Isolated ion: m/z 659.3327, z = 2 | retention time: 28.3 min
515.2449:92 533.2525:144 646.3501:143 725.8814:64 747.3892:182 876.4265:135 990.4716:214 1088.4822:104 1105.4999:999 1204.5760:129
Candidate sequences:
* IVDNETIS[+27.9949]VDGK	high, 85%
Mass error: +3.7 ppm
Matched intensity: 97%
Bond coverage: 7 of 11
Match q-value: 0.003
Identified fragments:
1105.4999 y10
990.4716 y9
747.3892 y7
533.2525 y5
646.3501 y6
876.4265 y8
1204.5760 y11
1088.4822 y10-NH3
515.2449 y5-H2O

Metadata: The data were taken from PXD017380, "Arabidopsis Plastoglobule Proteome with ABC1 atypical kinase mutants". organism=Arabidopsis thaliana. Conditions of this sample: strain: Col-0; time: 2.5 weeks growth; medium: soil, 16 hour photoperiod. Enzymatic digestion was performed using trypsin. Instrument of acquisition: Q Exactive.